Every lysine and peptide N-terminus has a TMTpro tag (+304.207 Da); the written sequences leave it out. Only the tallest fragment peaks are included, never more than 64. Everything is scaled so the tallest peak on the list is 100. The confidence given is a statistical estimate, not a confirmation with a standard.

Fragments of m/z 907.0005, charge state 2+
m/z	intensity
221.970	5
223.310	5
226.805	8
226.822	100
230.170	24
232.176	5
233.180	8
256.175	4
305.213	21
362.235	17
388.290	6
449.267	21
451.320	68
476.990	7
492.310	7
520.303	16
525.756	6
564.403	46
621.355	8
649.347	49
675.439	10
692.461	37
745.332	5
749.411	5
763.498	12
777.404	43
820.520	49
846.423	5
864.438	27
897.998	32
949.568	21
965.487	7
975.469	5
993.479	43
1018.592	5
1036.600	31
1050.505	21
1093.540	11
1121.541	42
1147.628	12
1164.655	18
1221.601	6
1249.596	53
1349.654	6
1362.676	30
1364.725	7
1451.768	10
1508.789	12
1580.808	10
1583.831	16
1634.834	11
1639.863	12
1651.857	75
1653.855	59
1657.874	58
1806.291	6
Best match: GSAEQSEGAQLK (confident, 99%)
PTMs: only the fixed ones | Elemental formula: C64[13C]14H131N17[15N]4O27 | Monoisotopic mass: 1811.9874 Da | Mass error: -0.5 ppm | Intensity explained: 64% | Backbone bonds with an ion: 11 of 11 | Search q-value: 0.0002 | Protein's organism: Bdellovibrio bacteriovorus | Measured neutral mass: 1811.986 Da | Order taken from the database: none
Matched peaks: 451.320 = y1; 1249.596 = b10; 820.520 = y5; 649.347 = b4; 564.403 = y2; 993.479 = b7; 777.404 = b5; 1121.541 = b9; 692.461 = y3; 897.998 = precursor-H2O²⁺; 1036.600 = y7; 1362.676 = b11; 864.438 = b6; 305.213 = intact tag; 949.568 = y6; 1050.505 = b8; 449.267 = b2; 1164.655 = y8; 362.235 = b1; 520.303 = b3; 763.498 = y4; 1147.628 = y8-NH3; 1093.540 = a9; 1451.768 = y11; 675.439 = y3-NH3; 621.355 = a4; 492.310 = a3; 965.487 = a7; 1364.725 = y10; 1221.601 = a10; 846.423 = b6-H2O; 975.469 = b7-H2O; 749.411 = a5; 1018.592 = y7-H2O

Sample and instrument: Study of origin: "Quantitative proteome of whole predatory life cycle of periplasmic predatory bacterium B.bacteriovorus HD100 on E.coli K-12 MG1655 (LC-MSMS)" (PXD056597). This one is from Bdellovibrio bacteriovorus HD100. Sample conditions: strain: HD100 and K-12 MG1655; material: cell pellet; genotype: wild type; medium: Ca/HEPES buffer. The digest was prepared with trypsin. The peptides were measured on Orbitrap Fusion Lumos.